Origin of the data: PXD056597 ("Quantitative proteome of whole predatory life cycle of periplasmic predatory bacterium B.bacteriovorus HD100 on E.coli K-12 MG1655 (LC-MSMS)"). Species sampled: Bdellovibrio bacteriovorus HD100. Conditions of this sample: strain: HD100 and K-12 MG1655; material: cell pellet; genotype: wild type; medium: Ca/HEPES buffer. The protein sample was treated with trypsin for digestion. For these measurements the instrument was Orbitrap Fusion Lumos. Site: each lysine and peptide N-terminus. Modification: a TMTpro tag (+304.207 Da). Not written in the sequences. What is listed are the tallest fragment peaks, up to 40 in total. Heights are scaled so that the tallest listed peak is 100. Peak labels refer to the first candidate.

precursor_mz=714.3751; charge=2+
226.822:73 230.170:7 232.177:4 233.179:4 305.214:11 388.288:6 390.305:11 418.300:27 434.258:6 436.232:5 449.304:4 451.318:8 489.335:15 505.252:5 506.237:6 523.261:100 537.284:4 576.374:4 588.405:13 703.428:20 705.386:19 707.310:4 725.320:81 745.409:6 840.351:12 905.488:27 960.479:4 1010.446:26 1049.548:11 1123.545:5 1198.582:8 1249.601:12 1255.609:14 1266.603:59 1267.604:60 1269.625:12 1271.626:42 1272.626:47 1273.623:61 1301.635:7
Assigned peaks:
y_5: 523.26
y_7: 725.32
b_1: 418.30
b_6: 905.49
y_10: 1010.45
b_4: 703.43
b_2: 489.34
b_3: 588.41
y_8: 840.35
b_8: 1049.55
intact tag: 305.21
a_1: 390.31
y_5-17: 506.24
y_5-18: 505.25
y_4: 436.23
y_7-18: 707.31
Best hit: LAVDSDSGFGR, 99%
Modifications: only the fixed ones; Formula: C55[13C]7H99N15[15N]2O21; Error: -1.4 ppm; Explained intensity: 44%; Bond coverage: 7 of 10; Organism: Bdellovibrio bacteriovorus